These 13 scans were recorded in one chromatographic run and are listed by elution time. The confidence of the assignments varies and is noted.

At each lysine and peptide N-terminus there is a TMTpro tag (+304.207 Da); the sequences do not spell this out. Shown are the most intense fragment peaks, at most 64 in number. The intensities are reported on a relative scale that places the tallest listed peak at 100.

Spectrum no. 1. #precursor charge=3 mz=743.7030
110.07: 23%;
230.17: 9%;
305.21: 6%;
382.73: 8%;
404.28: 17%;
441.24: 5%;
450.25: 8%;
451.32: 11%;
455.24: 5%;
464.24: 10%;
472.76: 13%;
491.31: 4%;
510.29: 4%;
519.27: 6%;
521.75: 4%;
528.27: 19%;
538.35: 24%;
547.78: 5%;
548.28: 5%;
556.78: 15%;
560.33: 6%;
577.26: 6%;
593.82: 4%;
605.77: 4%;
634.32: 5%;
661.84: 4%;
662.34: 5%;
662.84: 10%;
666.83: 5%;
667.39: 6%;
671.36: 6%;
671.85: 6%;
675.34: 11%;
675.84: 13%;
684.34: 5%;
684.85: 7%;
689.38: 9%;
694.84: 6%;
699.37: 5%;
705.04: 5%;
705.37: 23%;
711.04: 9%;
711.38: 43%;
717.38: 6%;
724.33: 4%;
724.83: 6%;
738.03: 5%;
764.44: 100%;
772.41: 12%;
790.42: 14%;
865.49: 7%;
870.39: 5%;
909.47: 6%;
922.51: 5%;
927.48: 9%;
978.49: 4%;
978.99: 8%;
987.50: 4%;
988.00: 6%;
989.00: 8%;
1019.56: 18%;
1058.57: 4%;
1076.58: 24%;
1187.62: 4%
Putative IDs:
  VSS[Phospho]ETHQGPGTPESK - 0.95
Explained intensity: 64% | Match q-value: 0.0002 | Observed mass: 2228.087 Da
Fragment ions:
imm H 110.07
whole tag 305.21
y4^2 382.73
b1 404.28
y1 451.32
b6-H3PO4^2 464.24
b2 491.31
y7^2 510.29
b7-H3PO4^2 528.27
y2 538.35
b8-H3PO4^2 556.78
b3-H3PO4 560.33
b7^2 577.26
y9-H2O^2 593.82
b8^2 605.77
y10-NH3^2 662.84
y3 667.39
y10^2 671.36
y10^2+i 671.85
b11-H3PO4^2 684.34
b11-H3PO4^2+i 684.85
b4-H3PO4 689.38
parent-H3PO4^3 711.04
b11-H2O^2 724.33
b11-H2O^2+i 724.83
parent-NH3^3 738.03
y4 764.44
b5-H3PO4 790.42
y5 865.49
b5-H2O 870.39
y6 922.51
b6-H3PO4 927.48
y7 1019.56
y8-H2O 1058.57
y8 1076.58
y9-NH3 1187.62

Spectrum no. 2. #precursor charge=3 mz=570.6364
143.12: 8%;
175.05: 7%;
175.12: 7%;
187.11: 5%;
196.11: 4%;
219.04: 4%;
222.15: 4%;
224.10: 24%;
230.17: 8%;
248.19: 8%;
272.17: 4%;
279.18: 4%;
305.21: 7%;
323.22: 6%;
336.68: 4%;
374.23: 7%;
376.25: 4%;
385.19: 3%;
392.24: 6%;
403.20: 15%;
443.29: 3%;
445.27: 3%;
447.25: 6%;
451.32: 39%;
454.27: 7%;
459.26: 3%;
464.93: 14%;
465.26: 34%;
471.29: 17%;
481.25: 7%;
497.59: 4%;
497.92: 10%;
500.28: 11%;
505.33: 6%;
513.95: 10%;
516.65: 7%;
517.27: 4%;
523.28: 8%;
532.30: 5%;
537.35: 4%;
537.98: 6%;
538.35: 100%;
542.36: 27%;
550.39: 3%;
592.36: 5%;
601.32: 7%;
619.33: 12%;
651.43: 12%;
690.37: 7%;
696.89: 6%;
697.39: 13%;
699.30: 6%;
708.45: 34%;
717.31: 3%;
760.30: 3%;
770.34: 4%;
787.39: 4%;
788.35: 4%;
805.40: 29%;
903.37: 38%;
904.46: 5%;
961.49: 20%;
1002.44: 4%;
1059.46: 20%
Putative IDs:
  AS[Phospho]SSADVGISK - 0.80
  ASS[Phospho]SADVGISK - 0.20
Same sequence; the site is what is uncertain.
Observed mass: 1708.887 Da
Fragment ions for the first candidate:
whole tag 305.21
b1 376.25
b2-H3PO4 445.27
y1 451.32
b3-H3PO4 532.30
y2 538.35
b4-H3PO4 619.33
y3 651.43
b5-H3PO4 690.37
b4-H2O 699.30
y4 708.45
b4 717.31
b5-H2O 770.34
b5 788.35
b6-H3PO4 805.40
b6 903.37
b7-H3PO4 904.46
b8-H3PO4 961.49
b7 1002.44
b8 1059.46

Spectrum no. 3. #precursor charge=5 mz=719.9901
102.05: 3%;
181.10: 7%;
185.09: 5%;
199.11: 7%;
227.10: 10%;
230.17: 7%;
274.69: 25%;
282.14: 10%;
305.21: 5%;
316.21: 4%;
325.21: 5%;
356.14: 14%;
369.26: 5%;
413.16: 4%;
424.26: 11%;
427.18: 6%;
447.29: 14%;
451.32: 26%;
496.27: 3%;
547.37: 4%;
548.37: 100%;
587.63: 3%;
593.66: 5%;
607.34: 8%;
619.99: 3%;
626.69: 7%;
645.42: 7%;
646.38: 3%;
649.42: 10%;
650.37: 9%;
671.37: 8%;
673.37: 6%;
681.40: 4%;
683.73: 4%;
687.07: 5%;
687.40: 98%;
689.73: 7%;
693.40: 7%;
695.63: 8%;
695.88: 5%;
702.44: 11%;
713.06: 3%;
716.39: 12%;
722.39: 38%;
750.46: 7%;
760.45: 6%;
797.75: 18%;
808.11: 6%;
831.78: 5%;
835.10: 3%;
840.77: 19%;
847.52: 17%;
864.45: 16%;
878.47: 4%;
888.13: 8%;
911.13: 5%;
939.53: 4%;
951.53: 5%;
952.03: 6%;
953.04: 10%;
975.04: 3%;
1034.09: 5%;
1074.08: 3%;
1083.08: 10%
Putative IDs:
  KSS[Phospho]PKEEVASEPEEAASPTTPK - 0.85
  KS[Phospho]SPKEEVASEPEEAASPTTPK - 0.15
Same sequence; the site is what is uncertain.
Explained intensity: 62% | Observed mass: 3594.914 Da
Fragment ions for the first candidate:
imm E 102.05
internal-PT-H2O 181.10
internal-SP 185.09
internal-PT 199.11
internal-EP 227.10
y2^2 274.69
whole tag 305.21
y3-H2O^2 316.21
y3^2 325.21
internal-EPE 356.14
b1^2 369.26
y5^2 424.26
internal-PEEA 427.18
b3-H3PO4^2 447.29
y1 451.32
b3^2 496.27
y2 548.37
b7^3 593.66
b8^3 626.69
y3 649.42
b9^3 650.37
y11^2 716.39
b11^3 722.39
y4 750.46
b13^3 797.75
b14^3 840.77
y5 847.52
b15^3 864.45
b16^3 888.13
b8^2 939.53
b9^2 975.04
b11-H3PO4^2 1034.09
b11-H2O^2 1074.08
b11^2 1083.08

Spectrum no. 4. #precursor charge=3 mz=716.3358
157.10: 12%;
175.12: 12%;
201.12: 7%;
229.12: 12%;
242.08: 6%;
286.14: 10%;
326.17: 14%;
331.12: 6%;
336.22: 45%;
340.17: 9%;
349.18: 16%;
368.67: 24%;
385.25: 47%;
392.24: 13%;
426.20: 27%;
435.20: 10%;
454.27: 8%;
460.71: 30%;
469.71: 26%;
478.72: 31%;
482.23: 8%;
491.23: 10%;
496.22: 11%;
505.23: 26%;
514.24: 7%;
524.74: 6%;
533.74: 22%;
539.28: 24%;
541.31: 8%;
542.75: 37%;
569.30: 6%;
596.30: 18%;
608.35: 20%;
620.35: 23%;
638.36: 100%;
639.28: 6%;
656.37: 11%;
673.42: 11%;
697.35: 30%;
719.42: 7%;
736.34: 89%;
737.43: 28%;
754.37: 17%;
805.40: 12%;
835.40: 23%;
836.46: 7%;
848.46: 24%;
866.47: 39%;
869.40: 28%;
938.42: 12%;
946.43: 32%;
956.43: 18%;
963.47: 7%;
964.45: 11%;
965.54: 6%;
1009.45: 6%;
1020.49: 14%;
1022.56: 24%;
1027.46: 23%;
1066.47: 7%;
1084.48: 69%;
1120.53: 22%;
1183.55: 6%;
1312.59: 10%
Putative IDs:
  SM[Oxidation]GTGDSAGVEVPSS[Phospho]PLR - 0.95
Explained intensity: 65% | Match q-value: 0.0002 | Observed mass: 2145.986 Da
Fragment ions:
internal-GV 157.10
y1 175.12
internal-VE-CO 201.12
internal-VE 229.12
internal-GVE 286.14
internal-GTGD 331.12
y6^2 368.67
y3 385.25
b1 392.24
y4-H3PO4 454.27
b2 539.28
y5-H3PO4 541.31
b3 596.30
y6-H3PO4 638.36
y5 639.28
b4 697.35
y6 736.34
y7-H3PO4 737.43
b5 754.37
b6-CH4SO 805.40
y7 835.40
y8-H3PO4 866.47
b6 869.40
b7-H2O 938.42
y8-H2O 946.43
b7 956.43
b8-CH4SO 963.47
y8 964.45
y9-H3PO4 965.54
b8-H2O 1009.45
b9-CH4SO 1020.49
y10-H3PO4 1022.56
b8 1027.46
b9-H2O 1066.47
b9 1084.48
y10 1120.53
b10 1183.55
b11 1312.59

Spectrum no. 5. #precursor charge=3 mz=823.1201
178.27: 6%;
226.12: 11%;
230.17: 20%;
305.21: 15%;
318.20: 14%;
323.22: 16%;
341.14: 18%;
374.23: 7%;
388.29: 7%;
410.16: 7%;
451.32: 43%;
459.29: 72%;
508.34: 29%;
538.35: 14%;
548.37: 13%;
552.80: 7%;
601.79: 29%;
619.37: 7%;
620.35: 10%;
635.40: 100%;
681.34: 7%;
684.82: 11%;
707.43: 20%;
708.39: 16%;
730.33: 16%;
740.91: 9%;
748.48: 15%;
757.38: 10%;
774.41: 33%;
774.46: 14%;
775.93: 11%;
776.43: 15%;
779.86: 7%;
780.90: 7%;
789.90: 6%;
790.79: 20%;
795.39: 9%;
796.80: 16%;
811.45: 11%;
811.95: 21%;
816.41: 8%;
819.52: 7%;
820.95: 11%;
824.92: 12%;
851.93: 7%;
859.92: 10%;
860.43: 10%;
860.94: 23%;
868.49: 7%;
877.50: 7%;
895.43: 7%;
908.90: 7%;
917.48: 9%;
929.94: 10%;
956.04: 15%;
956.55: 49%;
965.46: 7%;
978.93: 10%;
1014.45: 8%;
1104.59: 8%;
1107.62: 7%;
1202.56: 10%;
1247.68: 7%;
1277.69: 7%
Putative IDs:
  AT[Phospho]PRPTPVNSATAALPSK - 0.85
  something unlisted - 0.15
Explained intensity: 38% | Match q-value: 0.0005 | Observed mass: 2466.338 Da
Fragment ions:
whole tag 305.21
y3^2 318.20
y1 451.32
b2-H3PO4 459.29
y2 538.35
y3 635.40
y4 748.48
b13-H3PO4^2 775.93
b13-H3PO4^2+i 776.43
b14-H3PO4^2 811.45
y5 819.52
y14-NH3^2 820.95
b13^2 824.92
b14-NH3^2 851.93
b14^2 860.43
y16^2 956.04

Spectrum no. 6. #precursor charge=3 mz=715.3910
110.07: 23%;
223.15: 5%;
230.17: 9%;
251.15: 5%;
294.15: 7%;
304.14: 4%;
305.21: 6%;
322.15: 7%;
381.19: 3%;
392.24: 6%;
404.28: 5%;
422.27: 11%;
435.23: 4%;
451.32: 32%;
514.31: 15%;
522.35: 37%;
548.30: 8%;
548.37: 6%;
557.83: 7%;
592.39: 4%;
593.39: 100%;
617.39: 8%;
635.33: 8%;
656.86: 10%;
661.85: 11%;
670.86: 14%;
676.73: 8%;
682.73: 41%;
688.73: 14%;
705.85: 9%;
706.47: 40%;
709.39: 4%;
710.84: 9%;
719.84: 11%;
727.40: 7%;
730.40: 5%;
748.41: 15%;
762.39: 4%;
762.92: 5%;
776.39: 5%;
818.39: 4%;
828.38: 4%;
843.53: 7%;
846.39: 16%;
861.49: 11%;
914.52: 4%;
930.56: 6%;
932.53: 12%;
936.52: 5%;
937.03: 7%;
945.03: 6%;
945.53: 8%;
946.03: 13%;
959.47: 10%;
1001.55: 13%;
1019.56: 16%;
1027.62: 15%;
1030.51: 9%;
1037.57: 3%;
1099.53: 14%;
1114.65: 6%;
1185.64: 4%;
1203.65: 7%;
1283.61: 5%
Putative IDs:
  SSS[Phospho]SLLASPSHIAAK - 0.55
  SS[Phospho]SSLLASPSHIAAK - 0.30
  SSSS[Phospho]LLASPSHIAAK - 0.10
Same sequence; the site is what is uncertain.
Observed mass: 2143.151 Da
Fragment ions for the first candidate:
imm H 110.07
internal-HI-CO 223.15
internal-HI 251.15
internal-PSH-H2O 304.14
whole tag 305.21
internal-PSH 322.15
b1 392.24
y5^2 422.27
internal-PSHI 435.23
y1 451.32
y7^2 514.31
y2 522.35
b3-H3PO4 548.30
y8^2 557.83
y3 593.39
b4-H3PO4 635.33
b11-H3PO4^2 670.86
parent-H3PO4^3 682.73
y4 706.47
parent-H2O^3 709.39
b11-H2O^2 710.84
b11^2 719.84
b12-H3PO4^2 727.40
b5-H3PO4 748.41
b13-H3PO4^2 762.92
b12^2 776.39
a5 818.39
b5-H2O 828.38
y5 843.53
b5 846.39
b6-H3PO4 861.49
y6 930.56
b7-H3PO4 932.53
b6 959.47
b8-H3PO4 1019.56
y7 1027.62
b7 1030.51
b8-H2O 1099.53
y8 1114.65
b10-H3PO4 1203.65
b10-H2O 1283.61

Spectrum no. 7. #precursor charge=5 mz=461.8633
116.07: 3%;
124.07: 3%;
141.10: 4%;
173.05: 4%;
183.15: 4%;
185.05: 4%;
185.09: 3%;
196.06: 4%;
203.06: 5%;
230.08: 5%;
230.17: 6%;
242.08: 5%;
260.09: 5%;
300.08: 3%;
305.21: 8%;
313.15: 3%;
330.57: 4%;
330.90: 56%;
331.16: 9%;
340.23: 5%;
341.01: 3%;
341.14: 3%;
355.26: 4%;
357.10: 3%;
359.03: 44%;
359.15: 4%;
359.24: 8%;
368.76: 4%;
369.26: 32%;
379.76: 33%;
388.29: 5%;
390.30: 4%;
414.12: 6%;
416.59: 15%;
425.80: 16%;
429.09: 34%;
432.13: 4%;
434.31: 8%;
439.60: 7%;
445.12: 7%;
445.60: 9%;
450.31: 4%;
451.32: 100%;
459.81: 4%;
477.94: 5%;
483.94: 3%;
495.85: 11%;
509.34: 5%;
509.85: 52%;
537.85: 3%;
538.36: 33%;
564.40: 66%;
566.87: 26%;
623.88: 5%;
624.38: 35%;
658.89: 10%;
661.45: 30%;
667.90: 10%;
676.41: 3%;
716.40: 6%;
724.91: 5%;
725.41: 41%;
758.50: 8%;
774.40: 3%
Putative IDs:
  KLS[Phospho]VGGDSDPPLK - 0.95
Explained intensity: 60% | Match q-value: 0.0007 | Observed mass: 2304.280 Da
Fragment ions:
internal-GD 173.05
internal-DS-H2O 185.05
internal-DS 203.06
internal-GGD 230.08
internal-GDS-H2O 242.08
internal-GDS 260.09
whole tag 305.21
b1^2 369.26
y4^2 379.76
b2^2 425.80
y1 451.32
b4-H3PO4^2 509.85
b5-H3PO4^2 538.36
y2 564.40
b6-H3PO4^2 566.87
b7-H3PO4^2 624.38
y3 661.45
b8-H3PO4^2 667.90
b9-H3PO4^2 725.41
y4 758.50
b9^2 774.40

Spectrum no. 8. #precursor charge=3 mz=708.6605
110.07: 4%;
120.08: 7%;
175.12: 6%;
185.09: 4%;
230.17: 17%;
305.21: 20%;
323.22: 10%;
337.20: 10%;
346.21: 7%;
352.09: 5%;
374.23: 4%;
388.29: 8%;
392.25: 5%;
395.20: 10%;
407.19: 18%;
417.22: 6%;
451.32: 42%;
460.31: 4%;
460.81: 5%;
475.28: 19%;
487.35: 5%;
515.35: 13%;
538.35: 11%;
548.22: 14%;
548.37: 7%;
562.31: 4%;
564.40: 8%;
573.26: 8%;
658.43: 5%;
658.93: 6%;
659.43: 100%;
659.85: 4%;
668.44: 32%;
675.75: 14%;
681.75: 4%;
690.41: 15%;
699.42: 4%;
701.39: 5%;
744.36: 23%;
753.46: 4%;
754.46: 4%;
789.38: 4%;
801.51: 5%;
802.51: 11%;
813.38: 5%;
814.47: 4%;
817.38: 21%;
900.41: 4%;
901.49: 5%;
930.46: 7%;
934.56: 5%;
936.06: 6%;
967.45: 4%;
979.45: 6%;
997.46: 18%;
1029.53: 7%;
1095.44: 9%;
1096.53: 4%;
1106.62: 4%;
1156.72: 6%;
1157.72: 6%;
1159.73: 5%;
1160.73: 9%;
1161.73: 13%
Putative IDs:
  ST[Phospho]PFIVPSS[Phospho]PTEQGGR - 0.95
Explained intensity: 31% | Observed mass: 2122.960 Da
Fragment ions:
imm F 120.08
y1 175.12
whole tag 305.21
internal-PSS[Phospho] 352.09
b1 392.25
y8-H3PO4^2 407.19
y4 417.22
b2-H3PO4 475.28
y10^2 548.22
b2 573.26
y7 744.36
a4 789.38
y8-H3PO4 813.38
b4 817.38
y9-H3PO4 900.41
b5 930.46
y10-H3PO4 997.46
b6 1029.53
y10 1095.44
y11-H3PO4 1096.53

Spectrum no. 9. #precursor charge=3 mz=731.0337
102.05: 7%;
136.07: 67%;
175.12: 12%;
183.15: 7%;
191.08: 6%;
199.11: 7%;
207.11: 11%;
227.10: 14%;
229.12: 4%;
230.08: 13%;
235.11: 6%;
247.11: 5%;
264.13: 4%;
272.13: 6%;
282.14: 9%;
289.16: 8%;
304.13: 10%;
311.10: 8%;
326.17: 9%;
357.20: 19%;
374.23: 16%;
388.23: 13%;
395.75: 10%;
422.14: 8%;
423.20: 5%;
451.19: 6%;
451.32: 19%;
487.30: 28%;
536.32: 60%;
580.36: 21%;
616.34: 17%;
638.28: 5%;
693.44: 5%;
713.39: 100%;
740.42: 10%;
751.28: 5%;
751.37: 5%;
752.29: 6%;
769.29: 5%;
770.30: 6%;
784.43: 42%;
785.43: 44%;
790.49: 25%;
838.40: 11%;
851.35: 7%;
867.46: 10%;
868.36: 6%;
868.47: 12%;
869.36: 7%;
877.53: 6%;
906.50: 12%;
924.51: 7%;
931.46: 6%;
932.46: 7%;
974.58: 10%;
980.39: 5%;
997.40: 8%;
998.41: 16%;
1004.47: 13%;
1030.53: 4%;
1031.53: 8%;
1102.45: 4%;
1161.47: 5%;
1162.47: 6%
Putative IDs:
  S[Phospho]PSLS[Phospho]PSPPSPIEK - 0.45
  S[Phospho]PS[Phospho]LSPSPPSPIEK - 0.35
  S[Phospho]PSLS[Phospho]PSPPSPLEK - 0.15
Observed mass: 2190.079 Da
Fragment ions for the first candidate:
imm E 102.05
internal-PSP-H2O 264.13
internal-PSP 282.14
y4^2 395.75
y1 451.32
y7^2 536.32
y2 580.36
b3-H2O 638.28
y3 693.44
b4-H2O 751.37
y4 790.49
b5-H3PO4 838.40
y5 877.53
y6 974.58
b7-H2O 1102.45

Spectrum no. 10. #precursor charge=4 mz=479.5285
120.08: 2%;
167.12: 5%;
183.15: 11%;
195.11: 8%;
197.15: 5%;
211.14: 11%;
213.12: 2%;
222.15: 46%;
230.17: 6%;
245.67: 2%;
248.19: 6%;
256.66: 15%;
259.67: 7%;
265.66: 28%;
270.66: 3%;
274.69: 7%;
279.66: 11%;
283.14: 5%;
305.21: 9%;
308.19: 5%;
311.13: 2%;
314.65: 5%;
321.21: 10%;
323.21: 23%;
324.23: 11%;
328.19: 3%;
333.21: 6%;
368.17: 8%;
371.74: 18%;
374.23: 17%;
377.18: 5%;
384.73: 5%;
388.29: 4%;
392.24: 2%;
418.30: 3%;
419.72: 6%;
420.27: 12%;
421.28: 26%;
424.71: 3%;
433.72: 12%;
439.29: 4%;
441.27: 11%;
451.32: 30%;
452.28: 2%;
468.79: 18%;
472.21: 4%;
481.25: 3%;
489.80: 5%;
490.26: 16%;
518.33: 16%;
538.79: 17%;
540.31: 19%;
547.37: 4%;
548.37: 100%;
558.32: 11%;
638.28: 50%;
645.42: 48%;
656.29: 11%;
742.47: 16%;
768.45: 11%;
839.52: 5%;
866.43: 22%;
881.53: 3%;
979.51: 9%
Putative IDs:
  S[Phospho]PSPLLPPPPPK - 0.98
Explained intensity: 61% | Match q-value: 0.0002 | Observed mass: 1914.085 Da
Fragment ions:
internal-PP-CO 167.12
internal-PL-CO 183.15
internal-PP 195.11
internal-PL 211.14
y2^2 274.69
whole tag 305.21
internal-LPP 308.19
y3^2 323.21
internal-PLL 324.23
y4^2 371.74
y5^2 420.27
internal-PLLP 421.28
y1 451.32
y6^2 468.79
b1 472.21
internal-PLLPP 518.33
y2 548.37
b3-H3PO4 558.32
b3-H2O 638.28
y3 645.42
b3 656.29
y4 742.47
b5-H3PO4 768.45
y5 839.52
b5 866.43
b6-H3PO4 881.53
b6 979.51

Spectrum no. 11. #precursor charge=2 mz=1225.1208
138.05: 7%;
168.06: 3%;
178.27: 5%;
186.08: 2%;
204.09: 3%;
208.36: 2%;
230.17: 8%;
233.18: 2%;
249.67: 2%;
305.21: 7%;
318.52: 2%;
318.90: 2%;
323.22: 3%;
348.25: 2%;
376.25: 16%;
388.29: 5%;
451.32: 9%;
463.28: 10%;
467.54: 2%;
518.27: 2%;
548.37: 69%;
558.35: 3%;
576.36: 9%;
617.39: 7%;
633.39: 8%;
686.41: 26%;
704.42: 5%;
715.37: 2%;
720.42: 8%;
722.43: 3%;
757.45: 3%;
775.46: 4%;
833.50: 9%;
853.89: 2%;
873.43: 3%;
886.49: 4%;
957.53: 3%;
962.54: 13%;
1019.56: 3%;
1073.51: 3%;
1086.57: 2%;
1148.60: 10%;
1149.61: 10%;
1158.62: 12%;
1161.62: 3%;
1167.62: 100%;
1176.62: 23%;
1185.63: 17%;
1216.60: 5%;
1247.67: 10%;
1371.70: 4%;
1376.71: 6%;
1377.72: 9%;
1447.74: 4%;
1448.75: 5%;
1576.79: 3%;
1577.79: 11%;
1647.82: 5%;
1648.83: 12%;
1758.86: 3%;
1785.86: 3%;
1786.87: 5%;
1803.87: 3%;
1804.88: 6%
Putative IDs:
  ASLGSLEGEVEAEASS[Phospho]PK - 0.99
Explained intensity: 47% | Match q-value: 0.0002 | Observed mass: 2448.227 Da
Fragment ions:
whole tag 305.21
a1 348.25
b1 376.25
y1 451.32
b2 463.28
y2 548.37
b3-H2O 558.35
b3 576.36
y3-H3PO4 617.39
b4 633.39
y4-H3PO4 704.42
y3 715.37
b5 720.42
y5-H3PO4 775.46
b6 833.50
y5 873.43
b7 962.54
b8 1019.56
y7 1073.51
b9 1148.60
b9+i 1149.61
parent-NH3^2 1216.60
b10 1247.67
b11 1376.71
b11+i 1377.72
b12 1447.74
b12+i 1448.75
b13 1576.79
b14 1647.82
b16-H3PO4 1803.87

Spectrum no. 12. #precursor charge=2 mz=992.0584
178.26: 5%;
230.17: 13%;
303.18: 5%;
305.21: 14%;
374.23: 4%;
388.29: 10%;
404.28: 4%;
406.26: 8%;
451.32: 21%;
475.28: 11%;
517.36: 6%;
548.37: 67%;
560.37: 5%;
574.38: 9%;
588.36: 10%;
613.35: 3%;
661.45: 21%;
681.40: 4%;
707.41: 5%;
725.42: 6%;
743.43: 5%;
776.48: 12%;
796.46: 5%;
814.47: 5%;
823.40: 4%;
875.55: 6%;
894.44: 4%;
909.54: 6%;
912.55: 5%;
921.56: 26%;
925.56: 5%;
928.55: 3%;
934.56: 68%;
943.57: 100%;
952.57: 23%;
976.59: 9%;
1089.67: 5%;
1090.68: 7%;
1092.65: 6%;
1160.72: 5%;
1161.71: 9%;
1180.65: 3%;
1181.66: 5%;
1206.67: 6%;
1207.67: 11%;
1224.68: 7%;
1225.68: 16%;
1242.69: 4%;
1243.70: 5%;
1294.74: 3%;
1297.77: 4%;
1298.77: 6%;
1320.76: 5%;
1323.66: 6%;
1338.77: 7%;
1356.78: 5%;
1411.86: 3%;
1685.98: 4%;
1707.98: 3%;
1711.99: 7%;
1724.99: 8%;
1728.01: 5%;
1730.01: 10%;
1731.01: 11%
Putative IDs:
  TS[Phospho]LHALTVDLPK - 0.98
Explained intensity: 33% | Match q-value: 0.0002 | Observed mass: 1982.102 Da
Fragment ions:
whole tag 305.21
b1 406.26
y1 451.32
b2-H3PO4 475.28
y2 548.37
b3-H3PO4 588.36
y3 661.45
b4-H3PO4 725.42
y4 776.48
b5-H3PO4 796.46
b4 823.40
y5 875.55
b5 894.44
b6-H3PO4 909.54
y6 976.59
y7 1089.67
y8 1160.72
b9-H3PO4 1224.68
y9 1297.77

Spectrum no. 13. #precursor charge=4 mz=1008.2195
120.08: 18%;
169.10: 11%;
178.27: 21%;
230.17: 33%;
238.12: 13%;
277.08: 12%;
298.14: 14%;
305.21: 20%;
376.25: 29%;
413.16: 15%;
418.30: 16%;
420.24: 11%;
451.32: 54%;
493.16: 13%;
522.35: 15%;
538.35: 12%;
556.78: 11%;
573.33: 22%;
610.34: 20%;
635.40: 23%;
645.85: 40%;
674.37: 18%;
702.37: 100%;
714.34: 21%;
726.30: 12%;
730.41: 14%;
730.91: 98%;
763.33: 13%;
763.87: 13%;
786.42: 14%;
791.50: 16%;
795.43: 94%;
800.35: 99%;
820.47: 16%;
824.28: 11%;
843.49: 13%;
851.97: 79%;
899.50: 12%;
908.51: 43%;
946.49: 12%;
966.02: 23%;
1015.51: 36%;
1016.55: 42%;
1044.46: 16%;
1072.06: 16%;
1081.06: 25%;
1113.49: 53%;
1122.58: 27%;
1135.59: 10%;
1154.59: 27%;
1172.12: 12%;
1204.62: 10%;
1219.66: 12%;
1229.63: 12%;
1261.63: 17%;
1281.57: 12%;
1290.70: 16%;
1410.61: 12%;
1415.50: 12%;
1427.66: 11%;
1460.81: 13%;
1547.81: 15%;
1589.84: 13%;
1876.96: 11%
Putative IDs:
  AS[Phospho]QEPFS[Phospho]PAEDVM[Oxidation]ETDLLEGLAANQDRPSK - 0.95
Explained intensity: 77% | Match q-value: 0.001 | Observed mass: 4028.849 Da
Fragment ions:
imm F 120.08
internal-PA 169.10
internal-M[Oxidation]E 277.08
internal-PAE 298.14
whole tag 305.21
b1 376.25
internal-PAED 413.16
y1 451.32
internal-M[Oxidation]ETD 493.16
y2 538.35
b3-H3PO4 573.33
y8^2 610.34
y3 635.40
y9^2 645.85
b4-H3PO4 702.37
y11^2 730.91
y12-H2O^2 786.42
y4 791.50
y12^2 795.43
b4 800.35
y13^2 851.97
y14-H2O^2 899.50
y14^2 908.51
b6-H3PO4 946.49
y15^2 966.02
y16^2 1016.55
b6 1044.46
y17-H2O^2 1072.06
y17^2 1081.06
b7-H3PO4 1113.49
y18-CH4SO^2 1122.58
y18^2 1154.59
y8 1219.66
y20-CH4SO^2 1229.63
y20^2 1261.63
b9-H3PO4 1281.57
y9 1290.70
b10-H3PO4 1410.61
y11 1460.81
y12 1589.84

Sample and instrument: TMT-labelled peptides enriched for phosphopeptides (pS/pT/pY), fractionated, analysed by LC-MS with a 180 min gradient. Experimental condition: fraction: 5. Cleaved with trypsin. The fragmentation method was HCD.